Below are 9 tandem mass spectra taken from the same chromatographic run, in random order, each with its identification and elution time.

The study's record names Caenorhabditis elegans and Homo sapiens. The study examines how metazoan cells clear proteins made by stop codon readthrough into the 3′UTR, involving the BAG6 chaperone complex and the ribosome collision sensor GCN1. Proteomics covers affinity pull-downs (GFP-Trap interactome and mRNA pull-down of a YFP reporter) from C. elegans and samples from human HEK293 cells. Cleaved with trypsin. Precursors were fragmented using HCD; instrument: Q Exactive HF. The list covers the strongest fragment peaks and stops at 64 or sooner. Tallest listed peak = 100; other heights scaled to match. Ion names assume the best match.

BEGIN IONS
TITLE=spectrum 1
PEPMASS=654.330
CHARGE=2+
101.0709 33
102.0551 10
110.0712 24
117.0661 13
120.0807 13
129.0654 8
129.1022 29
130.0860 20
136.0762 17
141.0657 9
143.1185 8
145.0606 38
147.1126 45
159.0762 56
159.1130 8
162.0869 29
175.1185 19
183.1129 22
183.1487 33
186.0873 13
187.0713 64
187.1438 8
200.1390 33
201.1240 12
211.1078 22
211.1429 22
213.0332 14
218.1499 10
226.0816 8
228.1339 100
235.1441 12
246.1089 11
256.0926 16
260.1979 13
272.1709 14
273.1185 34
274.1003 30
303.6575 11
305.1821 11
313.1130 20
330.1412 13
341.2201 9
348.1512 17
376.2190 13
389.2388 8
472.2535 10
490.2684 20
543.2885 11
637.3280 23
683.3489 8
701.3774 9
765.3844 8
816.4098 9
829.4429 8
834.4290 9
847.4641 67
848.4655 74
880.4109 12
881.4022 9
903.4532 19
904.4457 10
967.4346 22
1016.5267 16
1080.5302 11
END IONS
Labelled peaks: 147.1126 -> y(1), 260.1979 -> y(2), 389.2388 -> y(3), 765.3844 -> y(6), 880.4109 -> y(7), 967.4346 -> y(8), 1080.5302 -> y(9), 228.1339 -> b(2), 341.2201 -> b(3), 129.1022 -> y(1)-H2O, 130.0860 -> y(1)-NH3, 816.4098 -> y(7)-CH4SO, 1016.5267 -> y(9)-CH4SO, 211.1078 -> b(2)-NH3, 200.1390 -> a(2), 101.0709 -> imm. Q, 102.0551 -> imm. E
Sequence: INLSDM[Oxidation]QTEIK, 0.99
Looks chimeric with: DASGQPIFNASAK [z=2] - 187.0713 -> b(2), 218.1499 -> y(2), 305.1821 -> y(3), 376.2190 -> y(4), 637.3280 -> y(6), 847.4641 -> y(8)
Recorded at 46.1 min

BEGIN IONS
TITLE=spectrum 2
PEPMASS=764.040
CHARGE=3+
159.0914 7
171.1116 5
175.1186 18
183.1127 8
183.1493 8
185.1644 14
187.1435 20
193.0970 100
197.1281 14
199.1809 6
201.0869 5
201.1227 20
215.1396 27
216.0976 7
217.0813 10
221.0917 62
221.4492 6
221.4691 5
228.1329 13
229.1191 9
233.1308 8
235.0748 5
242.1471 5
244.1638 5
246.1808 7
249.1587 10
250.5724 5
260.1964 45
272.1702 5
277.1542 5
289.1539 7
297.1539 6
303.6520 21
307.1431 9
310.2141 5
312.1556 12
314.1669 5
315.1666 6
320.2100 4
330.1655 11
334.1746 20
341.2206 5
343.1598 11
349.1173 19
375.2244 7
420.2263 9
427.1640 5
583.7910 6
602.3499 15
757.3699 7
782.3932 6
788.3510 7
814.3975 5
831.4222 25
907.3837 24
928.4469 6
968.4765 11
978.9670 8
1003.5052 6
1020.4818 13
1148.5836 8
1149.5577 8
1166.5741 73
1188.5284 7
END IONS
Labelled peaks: 260.1964 -> y(2), 375.2244 -> y(3), 602.3499 -> y(5), 831.4222 -> y(8), 968.4765 -> y(9), 1166.5741 -> y(11), 583.7910 -> y(11)^2, 757.3699 -> y(14)^2, 814.3975 -> y(15)^2, 928.4469 -> y(17)^2, 978.9670 -> y(18)^2, 221.0917 -> b(2), 334.1746 -> b(3), 1148.5836 -> y(11)-H2O, 1149.5577 -> y(11)-NH3, 782.3932 -> y(15)-CH4SO^2, 193.0970 -> a(2), 187.1435 -> int LT-CO, 197.1281 -> int LT-H2O, 201.1227 -> int DL-CO, 215.1396 -> int LT, 217.0813 -> int TD, 228.1329 -> int LN, 229.1191 -> int DL, 235.0748 -> int SM[Oxidation], 249.1587 -> int YL-CO, 277.1542 -> int YL, 297.1539 -> int LNS-H2O, 312.1556 -> int LTD-H2O, 315.1666 -> int LNS, 330.1655 -> int LTD, 343.1598 -> int DLN, 349.1173 -> int NSM[Oxidation]
Sequence: GYLTDLNSM[Oxidation]IPTHGGDINDIK, 0.99
Recorded at 78.4 min

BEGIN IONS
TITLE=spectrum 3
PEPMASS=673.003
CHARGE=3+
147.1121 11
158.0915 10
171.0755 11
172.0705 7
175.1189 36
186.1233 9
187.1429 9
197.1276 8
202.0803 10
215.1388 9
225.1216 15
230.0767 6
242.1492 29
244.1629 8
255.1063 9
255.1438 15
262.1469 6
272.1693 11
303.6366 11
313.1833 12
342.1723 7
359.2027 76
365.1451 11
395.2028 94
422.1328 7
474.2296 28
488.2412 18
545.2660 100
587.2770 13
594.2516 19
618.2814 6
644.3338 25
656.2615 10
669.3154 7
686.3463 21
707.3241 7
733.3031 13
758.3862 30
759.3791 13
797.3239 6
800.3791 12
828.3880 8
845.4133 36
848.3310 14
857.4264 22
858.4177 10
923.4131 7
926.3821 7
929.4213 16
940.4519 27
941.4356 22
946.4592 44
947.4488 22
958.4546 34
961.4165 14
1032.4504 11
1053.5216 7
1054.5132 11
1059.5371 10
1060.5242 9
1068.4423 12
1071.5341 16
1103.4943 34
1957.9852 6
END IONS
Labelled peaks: 175.1189 -> y(1), 272.1693 -> y(2), 359.2027 -> y(3), 474.2296 -> y(4), 545.2660 -> y(5), 644.3338 -> y(6), 758.3862 -> y(7), 845.4133 -> y(8), 946.4592 -> y(9), 1059.5371 -> y(10), 186.1233 -> b(2), 587.2770 -> b(6), 686.3463 -> b(7), 800.3791 -> b(8), 958.4546 -> b(10), 1071.5341 -> b(11), 158.0915 -> y(1)-NH3, 255.1438 -> y(2)-NH3, 342.1723 -> y(3)-NH3, 828.3880 -> y(8)-NH3, 929.4213 -> y(9)-NH3, 669.3154 -> b(7)-NH3, 940.4519 -> b(10)-H2O, 941.4356 -> b(10)-NH3, 1053.5216 -> b(11)-H2O, 1054.5132 -> b(11)-NH3, 172.0705 -> int NG, 187.1429 -> int TL-CO, 197.1276 -> int TL-H2O, 202.0803 -> int SN, 215.1388 -> int TL
Sequence: KGTENGVNGTLTSNVADSPR, 0.99
Recorded at 37.2 min

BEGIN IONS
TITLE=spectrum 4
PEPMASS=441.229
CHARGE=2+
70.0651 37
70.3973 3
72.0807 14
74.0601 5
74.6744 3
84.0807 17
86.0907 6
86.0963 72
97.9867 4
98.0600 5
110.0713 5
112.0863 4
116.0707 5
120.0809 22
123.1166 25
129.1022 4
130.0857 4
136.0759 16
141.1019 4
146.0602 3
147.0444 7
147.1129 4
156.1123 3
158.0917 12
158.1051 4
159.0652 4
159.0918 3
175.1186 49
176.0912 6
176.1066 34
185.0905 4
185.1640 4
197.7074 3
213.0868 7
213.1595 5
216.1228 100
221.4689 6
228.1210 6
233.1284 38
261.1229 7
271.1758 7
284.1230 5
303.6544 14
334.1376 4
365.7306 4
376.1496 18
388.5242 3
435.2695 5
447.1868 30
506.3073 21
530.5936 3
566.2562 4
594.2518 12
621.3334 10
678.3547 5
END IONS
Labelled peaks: 175.1186 -> y(1), 435.2695 -> y(3), 506.3073 -> y(4), 621.3334 -> y(5), 261.1229 -> b(2), 376.1496 -> b(3), 447.1868 -> b(4), 594.2518 -> b(5), 158.0917 -> y(1)-NH3, 271.1758 -> y(2)-NH3, 233.1284 -> a(2), 566.2562 -> a(5), 334.1376 -> int DAF, 86.0963 -> imm. L/I, 112.0863 -> imm. R-NH3, 120.0809 -> imm. F
Sequence: M[Oxidation]LDAFIR, 0.95
Recorded at 73.2 min

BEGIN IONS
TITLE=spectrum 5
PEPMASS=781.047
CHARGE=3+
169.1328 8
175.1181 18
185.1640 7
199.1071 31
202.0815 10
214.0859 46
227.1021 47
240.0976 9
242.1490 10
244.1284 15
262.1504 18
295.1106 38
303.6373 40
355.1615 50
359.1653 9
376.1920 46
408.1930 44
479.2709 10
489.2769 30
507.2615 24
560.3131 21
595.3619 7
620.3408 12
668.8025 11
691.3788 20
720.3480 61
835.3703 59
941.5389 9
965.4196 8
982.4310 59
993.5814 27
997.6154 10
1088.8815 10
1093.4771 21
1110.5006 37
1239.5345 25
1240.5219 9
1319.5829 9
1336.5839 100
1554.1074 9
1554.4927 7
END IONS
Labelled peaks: 175.1181 -> y(1), 262.1504 -> y(2), 376.1920 -> y(3), 489.2769 -> y(4), 560.3131 -> y(5), 720.3480 -> y(6), 835.3703 -> y(7), 982.4310 -> y(8), 1110.5006 -> y(9), 1239.5345 -> y(10), 1336.5839 -> y(11), 668.8025 -> y(11)^2, 295.1106 -> b(2), 408.1930 -> b(3), 507.2615 -> b(4), 620.3408 -> b(5), 691.3788 -> b(6), 359.1653 -> y(3)-NH3, 965.4196 -> y(8)-NH3, 1093.4771 -> y(9)-NH3, 941.5389 -> b(9)-CH4SO, 199.1071 -> int PE-CO, 202.0815 -> int SN, 227.1021 -> int PE, 355.1615 -> int PEQ
Sequence: FM[Oxidation]LVLASNLPEQFDC[Carbamidomethyl]AINSR, 0.99
Recorded at 118.9 min

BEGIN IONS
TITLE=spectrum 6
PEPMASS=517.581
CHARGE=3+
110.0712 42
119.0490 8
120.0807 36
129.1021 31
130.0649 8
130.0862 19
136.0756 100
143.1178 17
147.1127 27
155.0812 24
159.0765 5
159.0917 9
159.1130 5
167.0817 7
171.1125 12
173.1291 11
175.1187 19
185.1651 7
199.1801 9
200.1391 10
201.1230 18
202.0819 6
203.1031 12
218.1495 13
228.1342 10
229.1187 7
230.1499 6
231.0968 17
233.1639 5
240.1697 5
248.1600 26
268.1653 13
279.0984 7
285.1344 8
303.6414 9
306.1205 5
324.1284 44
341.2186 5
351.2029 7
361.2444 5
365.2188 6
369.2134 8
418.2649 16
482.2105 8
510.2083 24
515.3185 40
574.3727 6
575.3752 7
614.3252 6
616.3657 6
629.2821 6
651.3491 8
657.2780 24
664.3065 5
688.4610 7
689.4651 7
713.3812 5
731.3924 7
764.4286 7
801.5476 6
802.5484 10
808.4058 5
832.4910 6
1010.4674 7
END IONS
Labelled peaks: 147.1127 -> y(1), 248.1600 -> y(2), 361.2444 -> y(3), 418.2649 -> y(4), 515.3185 -> y(5), 616.3657 -> y(6), 731.3924 -> y(7), 324.1284 -> b(3), 510.2083 -> b(4), 657.2780 -> b(5), 129.1021 -> y(1)-H2O, 130.0862 -> y(1)-NH3, 230.1499 -> y(2)-H2O, 201.1230 -> y(4)-NH3^2, 713.3812 -> y(7)-H2O, 306.1205 -> b(3)-H2O, 159.0765 -> a(2), 482.2105 -> a(4), 629.2821 -> a(5), 143.1178 -> int GI-CO, 155.0812 -> int PG, 171.1125 -> int GI, 268.1653 -> int PGI, 279.0984 -> int YD, 369.2134 -> int TPGI, 110.0712 -> imm. H, 120.0807 -> imm. F, 136.0756 -> imm. Y, 159.0917 -> imm. W
Sequence: DAHWFYDTPGITK, 0.99
Recorded at 73.4 min

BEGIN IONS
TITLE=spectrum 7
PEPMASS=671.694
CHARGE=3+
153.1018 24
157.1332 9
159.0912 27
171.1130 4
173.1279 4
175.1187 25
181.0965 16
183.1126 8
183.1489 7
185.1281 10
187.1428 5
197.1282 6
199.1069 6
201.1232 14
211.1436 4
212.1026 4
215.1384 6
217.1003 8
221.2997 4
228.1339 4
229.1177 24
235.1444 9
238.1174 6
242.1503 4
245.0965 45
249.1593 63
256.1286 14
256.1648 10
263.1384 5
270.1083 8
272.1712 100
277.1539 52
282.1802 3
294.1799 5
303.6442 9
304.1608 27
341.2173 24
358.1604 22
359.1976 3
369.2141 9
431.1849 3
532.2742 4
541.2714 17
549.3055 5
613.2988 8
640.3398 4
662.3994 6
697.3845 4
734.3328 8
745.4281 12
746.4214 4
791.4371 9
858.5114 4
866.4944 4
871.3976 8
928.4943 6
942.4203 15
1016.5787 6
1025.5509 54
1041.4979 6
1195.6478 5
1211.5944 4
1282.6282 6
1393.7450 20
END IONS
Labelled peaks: 175.1187 -> y(1), 662.3994 -> y(5), 791.4371 -> y(6), 928.4943 -> y(7), 1025.5509 -> y(8), 1195.6478 -> y(10), 1393.7450 -> y(12), 697.3845 -> y(12)^2, 277.1539 -> b(2), 640.3398 -> y(11)-NH3^2, 249.1593 -> a(2), 238.1174 -> int PTG-H2O, 256.1286 -> int PTG, 369.2141 -> int PTGI, 613.2988 -> int PM[Oxidation]PTGI
Sequence: LYVPM[Oxidation]PTGIPHENIFIR, 0.99
Recorded at 93.6 min

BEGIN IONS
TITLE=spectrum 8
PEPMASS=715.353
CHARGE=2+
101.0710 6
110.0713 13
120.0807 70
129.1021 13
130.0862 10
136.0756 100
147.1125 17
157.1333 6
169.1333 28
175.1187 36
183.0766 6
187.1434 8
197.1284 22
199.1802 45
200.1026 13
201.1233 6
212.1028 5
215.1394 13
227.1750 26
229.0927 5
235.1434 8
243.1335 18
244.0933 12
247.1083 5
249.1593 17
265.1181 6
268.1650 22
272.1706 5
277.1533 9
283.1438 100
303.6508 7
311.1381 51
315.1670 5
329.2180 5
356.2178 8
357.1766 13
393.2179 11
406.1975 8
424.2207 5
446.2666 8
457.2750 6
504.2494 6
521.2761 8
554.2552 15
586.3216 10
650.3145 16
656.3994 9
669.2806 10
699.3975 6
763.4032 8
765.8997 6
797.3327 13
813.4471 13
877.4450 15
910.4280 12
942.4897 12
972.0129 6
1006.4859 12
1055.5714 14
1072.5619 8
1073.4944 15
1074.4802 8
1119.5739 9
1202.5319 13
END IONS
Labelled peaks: 147.1125 -> y(1), 393.2179 -> y(3), 521.2761 -> y(4), 650.3145 -> y(5), 763.4032 -> y(6), 877.4450 -> y(7), 1006.4859 -> y(8), 1119.5739 -> y(9), 311.1381 -> b(2), 424.2207 -> b(3), 129.1021 -> y(1)-H2O, 130.0862 -> y(1)-NH3, 329.2180 -> y(3)-CH4SO, 457.2750 -> y(4)-CH4SO, 504.2494 -> y(4)-NH3, 586.3216 -> y(5)-CH4SO, 813.4471 -> y(7)-CH4SO, 942.4897 -> y(8)-CH4SO, 1055.5714 -> y(9)-CH4SO, 283.1438 -> a(2), 215.1394 -> int LE-CO, 243.1335 -> int LE, 244.0933 -> int EN, 249.1593 -> int YL-CO, 277.1533 -> int YL, 357.1766 -> int LEN, 406.1975 -> int YLE, 101.0710 -> imm. Q, 120.0807 -> imm. F, 136.0756 -> imm. Y
Sequence: FYLENLEQM[Oxidation]VK, 0.99
Recorded at 80.2 min

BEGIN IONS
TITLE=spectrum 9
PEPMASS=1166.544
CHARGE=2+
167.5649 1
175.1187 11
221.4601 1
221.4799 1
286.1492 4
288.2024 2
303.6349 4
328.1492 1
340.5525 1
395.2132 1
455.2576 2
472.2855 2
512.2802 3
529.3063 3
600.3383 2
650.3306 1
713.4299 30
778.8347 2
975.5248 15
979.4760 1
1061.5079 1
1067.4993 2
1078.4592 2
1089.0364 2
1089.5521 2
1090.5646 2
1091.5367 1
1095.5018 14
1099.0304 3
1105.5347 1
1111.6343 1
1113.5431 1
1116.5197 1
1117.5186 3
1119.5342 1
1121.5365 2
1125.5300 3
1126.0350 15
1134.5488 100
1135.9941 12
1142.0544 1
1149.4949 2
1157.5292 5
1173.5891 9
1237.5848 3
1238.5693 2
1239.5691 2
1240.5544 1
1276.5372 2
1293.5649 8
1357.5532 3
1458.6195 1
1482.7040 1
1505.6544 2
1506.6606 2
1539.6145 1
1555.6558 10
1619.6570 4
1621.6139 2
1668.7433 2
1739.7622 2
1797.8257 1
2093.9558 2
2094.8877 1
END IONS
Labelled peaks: 175.1187 -> y(1), 288.2024 -> y(2), 472.2855 -> y(4), 529.3063 -> y(5), 600.3383 -> y(6), 713.4299 -> y(7), 975.5248 -> y(9), 1090.5646 -> y(10), 1237.5848 -> y(11), 286.1492 -> b(2), 650.3306 -> b(5), 1095.5018 -> b(9), 1357.5532 -> b(11), 1619.6570 -> b(13), 455.2576 -> y(4)-NH3, 512.2802 -> y(5)-NH3, 1173.5891 -> y(11)-CH4SO, 1078.4592 -> b(9)-NH3, 1293.5649 -> b(11)-CH4SO, 1555.6558 -> b(13)-CH4SO, 1668.7433 -> b(14)-CH4SO, 2093.9558 -> b(19)-CH4SO, 395.2132 -> a(3), 1067.4993 -> a(9), 1134.5488 -> p-CH4SO^2, 1157.5292 -> p-H2O^2
Sequence: REHINLGC[Carbamidomethyl]DM[Oxidation]DFDIAGPSIR, 0.99
Recorded at 69.7 min